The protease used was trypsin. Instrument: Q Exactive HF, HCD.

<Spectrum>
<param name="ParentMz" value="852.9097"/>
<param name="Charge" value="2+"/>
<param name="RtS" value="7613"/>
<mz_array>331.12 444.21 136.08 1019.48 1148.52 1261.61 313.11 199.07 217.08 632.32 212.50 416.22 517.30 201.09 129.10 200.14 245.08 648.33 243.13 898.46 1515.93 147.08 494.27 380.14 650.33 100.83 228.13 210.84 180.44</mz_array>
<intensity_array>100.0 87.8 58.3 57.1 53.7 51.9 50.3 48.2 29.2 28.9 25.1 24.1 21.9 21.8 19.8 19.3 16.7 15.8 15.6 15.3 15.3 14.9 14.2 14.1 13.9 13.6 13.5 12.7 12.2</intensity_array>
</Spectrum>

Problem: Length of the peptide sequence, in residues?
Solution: It contains 14 residues.

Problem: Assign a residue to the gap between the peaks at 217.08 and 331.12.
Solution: Here the gap is 114.04, a match for asparagine (N) with its residue mass of 114.04.

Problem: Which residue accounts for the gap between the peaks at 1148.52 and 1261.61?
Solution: Peak-to-peak difference 113.09; matches leucine or isoleucine (L/I), residue mass 113.08.

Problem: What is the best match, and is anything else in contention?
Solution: DTNLIEC[Carbamidomethyl]NLDQELK
Conf.: high
Other contenders: none

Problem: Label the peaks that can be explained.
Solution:
ion	m/z
b(3)	331.12
b(4)	444.21
y(8)	1019.48
y(9)	1148.52
y(10)	1261.61
b(3)-H2O	313.11
b(2)-H2O	199.07
b(2)	217.08
y(5)	632.32
a(4)	416.22
y(4)	517.30
y(1)-H2O	129.10
internal NL-CO	200.14
internal IE	243.13
internal NL	228.13

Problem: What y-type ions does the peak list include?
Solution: y4, y5, y8, y9 and y10.